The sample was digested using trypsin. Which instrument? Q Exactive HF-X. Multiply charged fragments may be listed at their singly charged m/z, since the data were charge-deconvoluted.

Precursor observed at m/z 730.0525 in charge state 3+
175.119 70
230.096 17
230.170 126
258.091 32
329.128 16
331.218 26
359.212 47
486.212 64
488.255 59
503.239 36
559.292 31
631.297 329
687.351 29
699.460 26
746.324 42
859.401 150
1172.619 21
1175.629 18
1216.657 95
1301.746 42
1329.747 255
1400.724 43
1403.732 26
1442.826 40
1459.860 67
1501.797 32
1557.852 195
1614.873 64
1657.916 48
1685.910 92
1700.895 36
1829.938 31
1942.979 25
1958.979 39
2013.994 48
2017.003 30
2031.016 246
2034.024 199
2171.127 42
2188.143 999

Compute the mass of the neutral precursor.
2187.136 Da, calculated as (m/z − 1.00728) × 3.

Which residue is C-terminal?
R, arginine.

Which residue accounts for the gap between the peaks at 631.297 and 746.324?
Subtraction gives 115.027, which matches the residue mass of aspartate (D) (115.027).

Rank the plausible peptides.
[TMT6plex]-EEAQGDK[TMT6plex]IIDGAPC[Carbamidomethyl]AR - 0.99

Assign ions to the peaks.
| m/z | ion |
|---|---|
| 175.119 | y1 |
| 230.096 | int PC[Carbamidomethyl]-CO |
| 230.170 | intact tag |
| 258.091 | int PC[Carbamidomethyl] |
| 329.128 | int APC[Carbamidomethyl] |
| 331.218 | a1 |
| 359.212 | b1 |
| 486.212 | y4-NH3 |
| 488.255 | b2 |
| 503.239 | y4 |
| 559.292 | b3 |
| 631.297 | y6 |
| 687.351 | b4 |
| 699.460 | int DK[TMT6plex]II |
| 746.324 | y7 |
| 859.401 | b6 |
| 1216.657 | b7 |
| 1301.746 | a8 |
| 1329.747 | b8 |
| 1442.826 | b9 |
| 1501.797 | y12 |
| 1557.852 | b10 |
| 1614.873 | b11 |
| 1657.916 | a12 |
| 1685.910 | b12 |
| 1700.895 | y14 |
| 1829.938 | y15 |
| 1942.979 | b14 |
| 2188.143 | parent |

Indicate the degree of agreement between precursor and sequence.
theoretical_mz=730.0526; error=-0.1 ppm.

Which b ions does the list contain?
b1, b2, b3, b4, b6, b7, b8, b9, b10, b11, b12 and b14.

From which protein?
Kallikrein-7 (KLK7, P49862), residues 23 to 38.